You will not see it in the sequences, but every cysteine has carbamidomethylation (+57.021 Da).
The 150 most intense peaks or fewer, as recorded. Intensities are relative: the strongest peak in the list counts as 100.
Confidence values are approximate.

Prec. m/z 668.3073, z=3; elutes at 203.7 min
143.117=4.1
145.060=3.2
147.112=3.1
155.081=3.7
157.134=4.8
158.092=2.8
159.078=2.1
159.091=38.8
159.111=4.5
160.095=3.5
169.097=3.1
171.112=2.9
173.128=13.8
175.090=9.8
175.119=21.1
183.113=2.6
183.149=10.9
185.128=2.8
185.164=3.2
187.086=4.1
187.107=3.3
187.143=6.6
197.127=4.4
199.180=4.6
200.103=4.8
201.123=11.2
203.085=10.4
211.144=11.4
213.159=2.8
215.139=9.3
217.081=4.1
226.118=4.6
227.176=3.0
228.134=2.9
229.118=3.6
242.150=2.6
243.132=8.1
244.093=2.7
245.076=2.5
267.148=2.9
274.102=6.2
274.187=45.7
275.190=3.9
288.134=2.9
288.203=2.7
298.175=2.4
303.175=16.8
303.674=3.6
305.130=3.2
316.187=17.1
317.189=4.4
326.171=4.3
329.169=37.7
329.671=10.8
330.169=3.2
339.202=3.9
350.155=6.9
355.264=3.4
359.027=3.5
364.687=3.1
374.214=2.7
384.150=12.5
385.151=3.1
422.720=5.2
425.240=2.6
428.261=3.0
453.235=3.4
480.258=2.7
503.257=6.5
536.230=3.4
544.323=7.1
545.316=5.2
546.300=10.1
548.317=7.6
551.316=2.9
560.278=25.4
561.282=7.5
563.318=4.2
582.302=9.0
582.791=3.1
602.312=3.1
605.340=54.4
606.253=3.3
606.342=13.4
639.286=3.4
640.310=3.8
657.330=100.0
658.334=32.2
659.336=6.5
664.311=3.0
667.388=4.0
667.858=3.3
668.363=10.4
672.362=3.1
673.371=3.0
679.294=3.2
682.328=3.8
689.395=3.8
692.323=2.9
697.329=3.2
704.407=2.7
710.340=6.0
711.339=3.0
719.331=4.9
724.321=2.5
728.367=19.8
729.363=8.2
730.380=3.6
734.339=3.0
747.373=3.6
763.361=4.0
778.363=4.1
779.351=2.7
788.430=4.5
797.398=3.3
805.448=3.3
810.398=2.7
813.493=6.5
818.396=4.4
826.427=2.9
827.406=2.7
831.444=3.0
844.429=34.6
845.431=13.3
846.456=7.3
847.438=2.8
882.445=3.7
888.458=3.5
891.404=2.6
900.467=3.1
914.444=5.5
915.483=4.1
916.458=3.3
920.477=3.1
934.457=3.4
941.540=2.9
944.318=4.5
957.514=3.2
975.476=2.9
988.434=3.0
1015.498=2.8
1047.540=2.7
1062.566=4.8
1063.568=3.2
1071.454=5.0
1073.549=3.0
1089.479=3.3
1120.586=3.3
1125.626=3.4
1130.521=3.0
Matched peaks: y(7) = 657.330, y(2) = 274.187, immonium W = 159.091, y(7)^2 = 329.169, y(7)+i = 658.334, y(6) = 560.278, y(1) = 175.119, y(8) = 728.367, internal PGGGD = 384.150, y(7)^2+i = 329.671, b(2) = 203.085, a(2) = 175.090, y(6)+i = 561.282, b(3) = 350.155, y(7)+2i = 659.336, y(5) = 503.257, y(9) = 914.444, b(10)-H2O = 1071.454, internal APG = 226.118, internal DT = 217.081, y(2)+i = 275.190, y(7)-NH3 = 640.310, internal PG = 155.081, immonium W+i = 160.095, b(5)-H2O = 536.230, b(10) = 1089.479, internal AP = 169.097, y(8)^2 = 364.687, internal PGGGD+i = 385.151, y(11) = 1130.521, b(7)-H2O = 692.323, internal TW = 288.134, y(10) = 1015.498, y(1)-NH3 = 158.092
Ranking: {"AMFFGGVYDTWAPGGGDVR": 0.99}
Mods: none | Calculated monoisotopic mass: 2001.9043 Da | Mass error: -2.1 ppm | Share of listed intensity explained: 43% | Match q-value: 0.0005 | Stretches of unproven order: A1-M2, F4-Y8, G15-D17

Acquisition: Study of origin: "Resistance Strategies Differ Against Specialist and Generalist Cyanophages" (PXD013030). Conditions of this sample: organism: Synechococcus; treatment: uninfected. Digest: trypsin. Precursors were fragmented using HCD; instrument: Q Exactive.